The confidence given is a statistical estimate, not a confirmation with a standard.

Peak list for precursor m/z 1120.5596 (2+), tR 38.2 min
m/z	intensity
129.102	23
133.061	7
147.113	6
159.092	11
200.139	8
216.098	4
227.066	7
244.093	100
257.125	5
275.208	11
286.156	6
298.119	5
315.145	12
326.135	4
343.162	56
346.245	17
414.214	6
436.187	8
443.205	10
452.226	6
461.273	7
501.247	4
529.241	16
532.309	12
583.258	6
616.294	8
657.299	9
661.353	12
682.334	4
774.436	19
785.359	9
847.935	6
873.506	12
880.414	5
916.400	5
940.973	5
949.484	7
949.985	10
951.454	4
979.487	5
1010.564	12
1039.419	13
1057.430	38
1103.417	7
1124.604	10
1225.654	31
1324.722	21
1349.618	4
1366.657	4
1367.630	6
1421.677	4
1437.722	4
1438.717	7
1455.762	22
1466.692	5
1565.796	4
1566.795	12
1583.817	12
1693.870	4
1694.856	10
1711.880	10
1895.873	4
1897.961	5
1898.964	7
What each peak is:
- 147.113: y1
- 275.208: y2
- 346.245: y3
- 461.273: y4
- 532.309: y5
- 661.353: y6
- 774.436: y7
- 873.506: y8
- 1010.564: y9
- 1124.604: y10
- 1225.654: y11
- 1324.722: y12
- 1455.762: y13
- 1583.817: y14
- 1711.880: y15
- 1897.961: y16
- 949.484: y16++
- 244.093: b2
- 343.162: b3
- 529.241: b4
- 657.299: b5
- 785.359: b6
- 916.400: b7
- 1466.692: b12
- 129.102: y1-H2O
- 1566.795: y14-NH3
- 1693.870: y15-H2O
- 1694.856: y15-NH3
- 847.935: y15-NH3++
- 940.973: y16-NH3++
- 227.066: b2-NH3
- 326.135: b3-NH3
- 1349.618: b11-H2O
- 216.098: a2
- 501.247: a4
- 200.139: internal AK
- 257.125: internal QQ
- 286.156: internal VW
- 315.145: internal WQ
- 414.214: internal QVW
- 443.205: internal WQQ
- 452.226: internal VTNH
- 159.092: immonium W
- 949.985: y16++ isotope
- 1898.964: y16 isotope
Peptide call: DQVWQQMVTNHVLEADAKK
Estimated confidence: 99%
Modifications: none; Formula: C97H154N28O31S; Monoisotopic mass: 2239.1056 Da; Explained intensity: 80%; Bonds covered: 17 of 18; Order not fixed by the main ion series: D1-Q2

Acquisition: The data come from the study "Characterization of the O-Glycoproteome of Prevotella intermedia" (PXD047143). The sample originates from Prevotella intermedia ATCC 25611 = DSM 20706. The sample: strain: ATCC 25611. Cleaved with trypsin. The experiment used Orbitrap Fusion Lumos as its mass spectrometer.